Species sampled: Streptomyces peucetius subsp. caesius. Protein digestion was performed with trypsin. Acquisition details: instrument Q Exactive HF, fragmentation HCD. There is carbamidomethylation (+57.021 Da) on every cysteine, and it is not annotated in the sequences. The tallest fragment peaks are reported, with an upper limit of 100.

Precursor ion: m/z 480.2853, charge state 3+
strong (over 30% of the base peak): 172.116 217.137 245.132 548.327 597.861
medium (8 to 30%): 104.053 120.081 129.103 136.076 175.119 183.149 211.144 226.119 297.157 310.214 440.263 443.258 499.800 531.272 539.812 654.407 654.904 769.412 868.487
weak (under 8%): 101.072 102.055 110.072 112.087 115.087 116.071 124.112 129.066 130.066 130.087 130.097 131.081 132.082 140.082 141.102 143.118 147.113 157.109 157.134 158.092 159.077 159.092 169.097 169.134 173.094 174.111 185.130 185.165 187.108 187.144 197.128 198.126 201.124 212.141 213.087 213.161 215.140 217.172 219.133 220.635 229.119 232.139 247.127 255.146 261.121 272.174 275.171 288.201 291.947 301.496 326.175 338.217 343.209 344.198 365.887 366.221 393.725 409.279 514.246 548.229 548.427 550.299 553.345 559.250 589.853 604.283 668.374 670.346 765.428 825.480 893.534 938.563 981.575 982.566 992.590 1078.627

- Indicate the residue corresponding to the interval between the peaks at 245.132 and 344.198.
  Peak-to-peak difference 99.066; matches valine (V), residue mass 99.068.

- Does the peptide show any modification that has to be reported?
  Negative.

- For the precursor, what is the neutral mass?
  1437.834 Da, obtained as 3 × (m/z − 1.00728).

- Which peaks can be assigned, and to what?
  imm(Q) = 101.07, imm(M) = 104.05, imm(R-NH3) = 112.09, y1-H2O = 157.11, y1-NH3 = 158.09, VP-CO internal = 169.13, y1 = 175.12, PL-CO internal = 183.15, IV-CO internal = 185.17, VP internal = 197.13, PL internal = 211.14, IV internal = 213.16, a2 = 217.14, PQ internal = 226.12, b2 = 245.13, IVP internal = 310.21, b3 = 344.20, y9^3 = 365.89, y9^3+i = 366.22, y6^2 = 393.73, VPLV internal = 409.28, y7^2 = 443.26, y8^2 = 499.80, y4-NH3 = 514.25, y4 = 531.27, y9-NH3^2 = 539.81, y9^2 = 548.33, y10^2 = 597.86, y11^2 = 654.41, y11^2+i = 654.90, y5-NH3 = 670.35, y6-NH3 = 769.41, y7-NH3 = 868.49, y8-NH3 = 981.58, y9-NH3 = 1078.63

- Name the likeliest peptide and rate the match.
  MIVPLVVRPQMR
Confidence in the match: almost certain, 99%